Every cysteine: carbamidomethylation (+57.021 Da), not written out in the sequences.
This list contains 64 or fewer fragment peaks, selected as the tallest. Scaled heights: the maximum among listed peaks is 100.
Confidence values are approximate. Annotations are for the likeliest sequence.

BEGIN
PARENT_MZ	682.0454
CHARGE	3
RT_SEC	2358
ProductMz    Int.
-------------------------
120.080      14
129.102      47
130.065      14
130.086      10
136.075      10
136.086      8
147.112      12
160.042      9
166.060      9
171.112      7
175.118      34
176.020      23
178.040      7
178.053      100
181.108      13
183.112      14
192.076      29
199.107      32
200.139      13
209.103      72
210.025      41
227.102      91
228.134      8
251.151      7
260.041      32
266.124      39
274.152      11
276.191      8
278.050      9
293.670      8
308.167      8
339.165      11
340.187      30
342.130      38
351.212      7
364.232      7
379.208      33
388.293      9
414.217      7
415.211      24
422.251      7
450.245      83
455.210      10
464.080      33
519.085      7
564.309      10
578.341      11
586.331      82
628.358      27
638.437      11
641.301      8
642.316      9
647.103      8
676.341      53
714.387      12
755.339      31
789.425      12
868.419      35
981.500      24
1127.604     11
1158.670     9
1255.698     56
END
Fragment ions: 129.10 -> y1-H2O, 130.09 -> y1-NH3, 136.08 -> immonium Y, 147.11 -> y1, 181.11 -> a2, 209.10 -> b2, 266.12 -> b3, 274.15 -> b6++, 340.19 -> int(PEI), 342.13 -> int(PED), 351.21 -> a4, 364.23 -> int(HLI), 379.21 -> b4, 388.29 -> y3, 414.22 -> int(LYH), 422.25 -> a5, 450.25 -> b5, 455.21 -> int(IPED), 628.36 -> y10++, 638.44 -> y5, 676.34 -> b7, 755.34 -> int(PEDLYH), 789.43 -> b8, 1158.67 -> y9, 1255.70 -> y10
Best candidate: AHGLAPEIPEDLYHLIKK, 0.99
Mass error: -0.5 ppm
Cleavages seen: 11 of 17
Measured neutral mass: 2043.114 Da

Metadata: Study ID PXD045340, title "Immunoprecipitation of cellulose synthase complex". This one is from Arabidopsis thaliana. The sample: material: seedlings; genotype: expressing LTi6b-GFP; treatment: control bait LTi6b-GFP; time: 10 days old; extract: GFP-Trap immunoprecipitation, on-bead trypsin digest. Digestion of the proteins employed trypsin. Measured on Q Exactive (HCD).